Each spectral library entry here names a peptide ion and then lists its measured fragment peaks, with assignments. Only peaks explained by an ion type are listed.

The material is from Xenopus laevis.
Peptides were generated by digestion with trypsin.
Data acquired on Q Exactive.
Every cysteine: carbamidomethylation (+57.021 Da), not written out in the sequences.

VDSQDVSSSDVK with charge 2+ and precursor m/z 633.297
101.071,124 [immonium Q];
129.102,113 [y1-H2O];
147.113,210 [y1];
187.108,647 [a2];
215.103,926 [b2];
246.181,173 [y2];
331.123,161 [int DSQ];
412.177,128 [b4-H2O];
446.151,131 [int DSQD];
545.216,134 [b5];
622.302,964 [y6];
721.370,415 [y7];
836.395,1000 [y8];
1051.480,480 [y10];
1166.500,181 [y11]
Chance of being right: 0.99

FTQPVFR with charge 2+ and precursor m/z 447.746
70.066,102 [immonium P];
72.082,194 [immonium V];
74.061,127 [immonium T];
84.045,205 [immonium Q-NH3];
120.081,832 [immonium F];
175.120,193 [y1];
221.129,328 [a2];
231.113,164 [b2-H2O];
249.124,121 [b2];
259.658,78 [y4^2+];
322.188,132 [y2];
518.309,1000 [y4];
629.340,92 [y5-NH3];
646.368,233 [y5];
747.414,78 [y6]
Chance of being right: 0.98

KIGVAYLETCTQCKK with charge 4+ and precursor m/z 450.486
129.102,378 [y1-H2O];
130.086,100 [y1-NH3];
133.043,47 [immonium C(cam)];
136.076,1000 [immonium Y];
147.113,117 [y1];
215.139,97 [int LE-CO];
228.134,95 [int GVA];
243.133,123 [int LE];
398.277,138 [b4];
412.692,147 [y6^2+];
441.321,121 [a5];
463.216,304 [y7^2+];
469.315,295 [b5];
518.731,379 [y8-H2O^2+];
527.737,305 [y8^2+];
584.278,211 [y9^2+];
604.379,96 [a6];
632.374,292 [b6];
664.346,156 [y5];
824.374,111 [y6];
925.421,94 [y7]
Chance of being right: 0.99

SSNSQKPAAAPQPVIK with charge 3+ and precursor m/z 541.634
169.097,77 [int PA];
197.129,122 [int PV];
202.082,83 [int SN];
216.098,129 [int SQ];
226.118,362 [int PQ];
240.134,184 [int PAA];
260.197,143 [y2];
311.172,115 [int PAAA];
341.218,690 [y6^2+];
368.229,103 [int KPAA];
422.239,100 [int PQPV];
456.318,736 [y4];
535.325,120 [int PQPVI];
560.351,86 [y11^2+];
567.350,86 [y5-NH3];
667.891,107 [y13^2+];
681.429,1000 [y6];
724.915,146 [y14^2+];
752.470,166 [y7];
823.502,127 [y8];
871.425,155 [b9];
942.464,103 [b10];
991.594,560 [y10]
Chance of being right: 0.99

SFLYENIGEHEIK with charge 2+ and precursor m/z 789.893
120.081,121 [immonium F];
129.102,187 [y1-H2O];
130.086,68 [y1-NH3];
136.076,177 [immonium Y];
147.113,163 [y1];
207.113,762 [a2];
235.108,1000 [b2];
249.160,133 [int LY-CO];
260.197,116 [y2];
277.155,86 [int LY];
293.113,84 [int YE];
348.192,465 [b3];
407.156,64 [int YEN];
453.172,77 [int GEHE];
526.300,184 [y4];
616.301,133 [y10^2+];
672.845,149 [y11^2+];
712.362,442 [y6];
825.447,148 [y7];
939.489,346 [y8];
1050.520,99 [y9-H2O];
1068.530,430 [y9];
1231.600,469 [y10];
1344.690,147 [y11]
Chance of being right: 0.99